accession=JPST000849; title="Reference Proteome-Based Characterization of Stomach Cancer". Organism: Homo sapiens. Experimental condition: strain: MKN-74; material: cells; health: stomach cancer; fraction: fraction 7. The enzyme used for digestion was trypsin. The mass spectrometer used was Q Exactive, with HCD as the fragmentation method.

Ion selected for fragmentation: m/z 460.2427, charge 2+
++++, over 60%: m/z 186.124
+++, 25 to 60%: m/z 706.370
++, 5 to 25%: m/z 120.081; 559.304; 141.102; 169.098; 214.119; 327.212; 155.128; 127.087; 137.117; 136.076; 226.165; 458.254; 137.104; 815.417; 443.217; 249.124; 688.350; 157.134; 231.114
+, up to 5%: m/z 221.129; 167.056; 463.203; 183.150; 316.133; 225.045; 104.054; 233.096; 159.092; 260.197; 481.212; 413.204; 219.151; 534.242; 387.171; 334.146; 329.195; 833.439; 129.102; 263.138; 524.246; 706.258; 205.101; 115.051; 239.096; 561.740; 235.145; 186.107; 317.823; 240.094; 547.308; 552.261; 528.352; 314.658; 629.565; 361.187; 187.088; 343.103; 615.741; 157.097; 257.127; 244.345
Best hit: NVFTMTAK(+8) (prob. 99%)
Mods: a heavy SILAC label on K8
Elemental formula: C34[13C]6H66N8[15N]2O12S
Monoisotopic mass: 918.4724 Da
Backbone bonds with an ion: 6 of 7
Source protein: Small ribosomal subunit protein uS5m (MRPS5, P82675)
Species: Homo sapiens
Observed mass: 918.471 Da
Residues the ladder does not order: N1-V2
Interpreted peaks:
  104.054 imm. M
  120.081 imm. F
  137.117 y1-H2O
  155.128 y1
  186.124 a2
  205.101 TM-CO internal
  214.119 b2
  221.129 FT-CO internal
  226.165 y2
  231.114 FT-H2O internal
  233.096 TM internal
  249.124 FT internal
  316.133 TMT-H2O internal
  327.212 y3
  334.146 TMT internal
  361.187 b3
  458.254 y4
  481.212 FTMT internal
  559.304 y5
  688.350 y6-H2O
  706.370 y6